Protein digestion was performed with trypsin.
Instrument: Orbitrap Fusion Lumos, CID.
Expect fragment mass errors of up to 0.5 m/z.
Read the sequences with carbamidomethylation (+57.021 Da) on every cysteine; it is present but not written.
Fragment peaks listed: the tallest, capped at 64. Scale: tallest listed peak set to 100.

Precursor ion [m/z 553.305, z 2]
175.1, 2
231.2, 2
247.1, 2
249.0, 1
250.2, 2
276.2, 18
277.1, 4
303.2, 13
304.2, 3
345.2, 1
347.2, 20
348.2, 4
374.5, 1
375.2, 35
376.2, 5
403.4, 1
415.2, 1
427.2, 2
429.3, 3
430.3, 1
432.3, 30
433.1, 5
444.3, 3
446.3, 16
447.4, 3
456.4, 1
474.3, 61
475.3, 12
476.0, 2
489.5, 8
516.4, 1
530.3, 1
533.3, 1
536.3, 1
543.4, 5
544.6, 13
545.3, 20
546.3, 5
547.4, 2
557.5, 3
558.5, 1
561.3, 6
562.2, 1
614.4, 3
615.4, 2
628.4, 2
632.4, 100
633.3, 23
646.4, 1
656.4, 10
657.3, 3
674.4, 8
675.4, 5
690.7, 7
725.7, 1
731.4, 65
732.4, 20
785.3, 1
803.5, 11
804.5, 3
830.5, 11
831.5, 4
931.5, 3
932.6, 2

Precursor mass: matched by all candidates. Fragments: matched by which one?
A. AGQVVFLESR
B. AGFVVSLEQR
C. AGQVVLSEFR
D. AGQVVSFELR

Candidate B. b and y ions matched in the spectrum: 3 for A, 16 for B, 3 for C and 3 for D.

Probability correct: 0.99
Marked peaks:
mz,ion
175.1,y1
276.2,b3
303.2,y2
347.2,a4
375.2,b4
376.2,b4 13C
432.3,y3
433.1,y3 13C
446.3,a5
474.3,b5
475.3,b5 13C
489.5,y8++
543.4,b6-H2O
544.6,parent-H2O++
545.3,y4
546.3,y4 13C
561.3,b6
562.2,b6 13C
614.4,y5-H2O
632.4,y5
633.3,y5 13C
656.4,b7-H2O
657.3,b7-H2O 13C
674.4,b7
675.4,b7 13C
731.4,y6
732.4,y6 13C
803.5,b8
804.5,b8 13C
830.5,y7
831.5,y7 13C
931.5,b9
932.6,b9 13C